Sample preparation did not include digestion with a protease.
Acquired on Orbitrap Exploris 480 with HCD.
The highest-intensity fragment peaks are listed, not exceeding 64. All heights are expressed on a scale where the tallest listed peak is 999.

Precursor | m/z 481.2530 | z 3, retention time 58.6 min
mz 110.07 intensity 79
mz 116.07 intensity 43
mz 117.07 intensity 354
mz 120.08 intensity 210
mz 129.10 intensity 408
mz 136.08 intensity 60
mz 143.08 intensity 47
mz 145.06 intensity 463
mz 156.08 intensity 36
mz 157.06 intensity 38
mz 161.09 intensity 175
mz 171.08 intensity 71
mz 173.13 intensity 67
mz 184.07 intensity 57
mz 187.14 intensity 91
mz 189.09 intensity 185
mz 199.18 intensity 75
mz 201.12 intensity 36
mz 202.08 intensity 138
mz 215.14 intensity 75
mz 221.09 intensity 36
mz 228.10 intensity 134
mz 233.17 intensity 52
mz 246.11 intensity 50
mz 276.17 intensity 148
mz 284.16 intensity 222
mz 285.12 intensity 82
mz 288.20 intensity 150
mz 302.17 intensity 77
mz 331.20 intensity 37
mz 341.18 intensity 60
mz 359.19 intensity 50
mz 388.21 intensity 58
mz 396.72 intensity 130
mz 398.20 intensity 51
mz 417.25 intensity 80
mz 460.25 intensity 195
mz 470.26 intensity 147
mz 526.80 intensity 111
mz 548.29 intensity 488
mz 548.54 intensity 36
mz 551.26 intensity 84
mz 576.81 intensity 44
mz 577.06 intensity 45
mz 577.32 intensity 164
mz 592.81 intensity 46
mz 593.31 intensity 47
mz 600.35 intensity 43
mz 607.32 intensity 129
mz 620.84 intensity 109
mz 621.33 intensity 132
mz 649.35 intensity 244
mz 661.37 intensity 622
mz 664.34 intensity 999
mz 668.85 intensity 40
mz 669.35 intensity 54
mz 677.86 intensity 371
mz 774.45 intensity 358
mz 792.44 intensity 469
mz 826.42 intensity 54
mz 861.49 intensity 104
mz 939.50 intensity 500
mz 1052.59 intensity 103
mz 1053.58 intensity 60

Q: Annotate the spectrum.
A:
- 288.20: y2
- 460.25: y4
- 607.32: y5
- 664.34: y6
- 792.44: y7
- 396.72: y7^2
- 939.50: y8
- 470.26: y8^2
- 1052.59: y9
- 526.80: y9^2
- 577.32: y10^2
- 620.84: y11^2
- 649.35: y12^2
- 677.86: y13^2
- 145.06: b2
- 202.08: b3
- 668.85: y13-18^2
- 184.07: b3-18
- 117.07: a2
- 161.09: int ST-28
- 171.08: int ST-18
- 187.14: int TL-28
- 189.09: int ST
- 215.14: int TL
- 228.10: int GST-18
- 246.11: int GST
- 276.17: int FK
- 284.16: int STL-18
- 302.17: int STL
- 359.19: int GSTL
- 120.08: immonium F
- 669.35: y13-18^2 iso1

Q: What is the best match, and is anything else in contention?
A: SGGSTLFKGFGDRL
Est. probability: 0.99
Close rivals: none close